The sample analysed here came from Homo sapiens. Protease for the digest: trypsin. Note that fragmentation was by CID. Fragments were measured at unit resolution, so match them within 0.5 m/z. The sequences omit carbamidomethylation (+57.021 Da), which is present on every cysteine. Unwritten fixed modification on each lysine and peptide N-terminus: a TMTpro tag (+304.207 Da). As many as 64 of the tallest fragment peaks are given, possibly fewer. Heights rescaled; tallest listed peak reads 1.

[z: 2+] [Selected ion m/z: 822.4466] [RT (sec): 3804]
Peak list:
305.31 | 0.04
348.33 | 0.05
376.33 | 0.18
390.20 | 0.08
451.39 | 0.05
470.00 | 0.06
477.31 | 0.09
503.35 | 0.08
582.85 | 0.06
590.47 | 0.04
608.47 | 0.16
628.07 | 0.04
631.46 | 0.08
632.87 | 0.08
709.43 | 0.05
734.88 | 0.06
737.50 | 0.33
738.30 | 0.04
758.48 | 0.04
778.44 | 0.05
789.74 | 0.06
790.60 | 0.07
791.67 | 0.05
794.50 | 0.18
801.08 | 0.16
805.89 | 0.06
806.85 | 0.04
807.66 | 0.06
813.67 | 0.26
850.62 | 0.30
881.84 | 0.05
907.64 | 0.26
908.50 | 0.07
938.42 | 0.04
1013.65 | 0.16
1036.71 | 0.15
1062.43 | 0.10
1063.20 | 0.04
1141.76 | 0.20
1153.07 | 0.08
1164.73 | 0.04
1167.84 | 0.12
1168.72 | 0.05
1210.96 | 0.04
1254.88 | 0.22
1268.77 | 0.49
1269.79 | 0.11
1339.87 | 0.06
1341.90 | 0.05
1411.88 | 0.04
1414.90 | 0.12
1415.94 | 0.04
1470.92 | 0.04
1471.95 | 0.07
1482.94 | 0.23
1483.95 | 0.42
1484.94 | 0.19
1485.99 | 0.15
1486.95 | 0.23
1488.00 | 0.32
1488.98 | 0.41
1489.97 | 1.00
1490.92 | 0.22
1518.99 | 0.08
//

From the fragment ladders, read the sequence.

With a charge of 2+, the precursor at m/z 822.4466 amounts to 1642.879 Da as a neutral molecule.

In the y series, reading runs from the C-terminus and begins at water plus a proton (19.018):
y ion 390.20: +371.18 = an open gap
y ion 503.35: +113.15 = L/I
y ion 631.46: +128.11 = Q
y ion 794.50: +163.04 = Y
y ion 907.64: +113.14 = L/I
y ion 1036.71: +129.07 = E
y ion 1167.84: +131.13 = M
y ion 1268.77: +100.93 = T
Delta (MH+ - last y): 375.12 = A with the terminal +304.21

b series, reading in from the N-terminus, initial value a proton (1.007):
b1 376.33: +375.32 = A with the terminal +304.21
b2 477.31: +100.98 = T
b3 608.47: +131.16 = M
b4 737.50: +129.03 = E
b5 850.62: +113.12 = L/I
b6 1013.65: +163.03 = Y
b7 1141.76: +128.11 = Q
b8 1254.88: +113.12 = L/I
b9 1341.90: +87.02 = S
Taking water and the last b ion from MH+ leaves 283.98 = a gap that may be F + H, or H + M(+15.99), or Q + R (this step gives no order)

Putting the steps together: ATMELYQLS[283.98]. This is not a full sequence. L stands for leucine or isoleucine, which have the same mass.

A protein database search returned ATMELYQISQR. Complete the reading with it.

- QR: calculated 284.160, observed 283.98
The peptide's calculated mass is 1642.867 Da.

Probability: 99%
Explained peaks:
390.20  y3
503.35  y4
631.46  y5
794.50  y6
907.64  y7
1036.71  y8
1167.84  y9
1268.77  y10
376.33  b1
477.31  b2
608.47  b3
737.50  b4
850.62  b5
1013.65  b6
1141.76  b7
1254.88  b8
1341.90  b9
590.47  b3-H2O
348.33  a1
709.43  a4
813.67  p-H2O^2
738.30  b4 M+1
908.50  y7 M+1
1168.72  y9 M+1
1269.79  y10 M+1